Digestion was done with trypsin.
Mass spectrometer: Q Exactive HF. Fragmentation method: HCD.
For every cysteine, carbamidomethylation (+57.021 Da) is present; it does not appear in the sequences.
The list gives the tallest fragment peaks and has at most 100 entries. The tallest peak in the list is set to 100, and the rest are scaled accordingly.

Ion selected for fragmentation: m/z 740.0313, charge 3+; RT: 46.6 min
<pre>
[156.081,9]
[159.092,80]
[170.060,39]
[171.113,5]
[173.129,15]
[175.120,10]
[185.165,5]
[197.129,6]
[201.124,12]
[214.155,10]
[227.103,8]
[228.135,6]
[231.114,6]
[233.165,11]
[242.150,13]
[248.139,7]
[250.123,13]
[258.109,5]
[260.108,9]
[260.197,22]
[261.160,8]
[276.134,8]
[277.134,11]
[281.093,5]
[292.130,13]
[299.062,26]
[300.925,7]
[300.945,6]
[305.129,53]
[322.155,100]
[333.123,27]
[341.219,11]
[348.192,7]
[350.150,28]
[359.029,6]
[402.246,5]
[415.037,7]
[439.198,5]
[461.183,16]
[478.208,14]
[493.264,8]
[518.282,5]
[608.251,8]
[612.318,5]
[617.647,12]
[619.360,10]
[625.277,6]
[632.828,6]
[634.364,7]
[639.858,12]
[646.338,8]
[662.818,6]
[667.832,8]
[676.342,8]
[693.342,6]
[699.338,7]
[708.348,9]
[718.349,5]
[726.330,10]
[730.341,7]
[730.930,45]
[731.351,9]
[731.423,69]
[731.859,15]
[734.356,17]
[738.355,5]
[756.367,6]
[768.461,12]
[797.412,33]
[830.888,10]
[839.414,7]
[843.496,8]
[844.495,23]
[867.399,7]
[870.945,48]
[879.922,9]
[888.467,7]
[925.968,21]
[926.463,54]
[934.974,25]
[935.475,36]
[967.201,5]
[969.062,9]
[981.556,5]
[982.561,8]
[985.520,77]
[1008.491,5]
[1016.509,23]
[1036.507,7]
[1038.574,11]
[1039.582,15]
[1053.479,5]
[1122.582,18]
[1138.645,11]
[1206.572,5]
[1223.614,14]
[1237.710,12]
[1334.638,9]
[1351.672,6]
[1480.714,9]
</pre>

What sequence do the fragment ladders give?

The precursor at m/z 740.0313, charge 3+, has a neutral mass of 2217.072 Da.

The y series goes from the C-terminus, and its starting value is water plus a proton (19.018):
y2 260.197: +241.179 = a gap (could be K + L/I, in either order)
y4 518.282: +258.085 = tentatively E + E
y5 646.338: +128.056 = Q
y7 888.467: +242.129 = a gap (could be E + L/I, or K + N, in either order)
y8 985.520: +97.053 = P
y9 1122.582: +137.062 = H
y10 1223.614: +101.032 = T
y11 1351.672: +128.058 = Q
y12 1480.714: +129.042 = E
Remaining mass between the last y ion and MH+: 737.37 = a stretch of undetermined residues

Series: b; read from: N-terminus; start: a proton (1.007):
b2 350.150: +349.143 = a gap (could be W + Y, in either order)
b3 478.208: +128.058 = Q
b4 625.277: +147.069 = F
b5 738.355: +113.078 = L/I
b6 867.399: +129.044 = E

These steps get as far as {349.143}QFLEQTHP{242.129}Q{258.085}{241.179}, leaving the gaps open. I and L are not distinguished.

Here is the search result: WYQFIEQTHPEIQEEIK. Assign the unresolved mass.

349.143 Da is WY, whose residues add up to 349.143.
242.129 Da is EI, whose residues add up to 242.127.
258.085 Da is EE, whose residues add up to 258.085.
241.179 Da is IK, whose residues add up to 241.179.
Peptide mass: 2217.074 Da (calculated).

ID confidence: 99%
Peaks accounted for: 159.092 immonium W, 214.155 internal IQ-CO, 227.103 internal PE, 233.165 internal FI-CO, 242.150 internal IQ, 248.139 internal QF-CO, 258.109 internal EQ, 260.197 y2+, 261.160 internal FI, 276.134 internal QF, 292.130 internal YQ, 322.155 a2+, 350.150 b2+, 439.198 internal YQF, 461.183 b3-NH3+, 478.208 b3+, 493.264 y8++, 518.282 y4+, 608.251 b4-NH3+, 612.318 y10++, 625.277 b4+, 646.338 y5+, 667.832 y11-NH3++, 676.342 y11++, 726.330 internal PEIQEE, 730.341 b11++, 731.859 y12-H2O++, 734.356 precursor-NH3+++, 738.355 b5+, 797.412 y13++, 839.414 a6+, 867.399 b6+, 870.945 y14++, 888.467 y7+, 925.968 y15-H2O++, 926.463 y15-NH3++, 934.974 y15++, 935.475 y15++ isotope, 985.520 y8+, 1016.509 y16++, 1036.507 b16++, 1122.582 y9+, 1223.614 y10+, 1334.638 y11-NH3+, 1351.672 y11+, 1480.714 y12+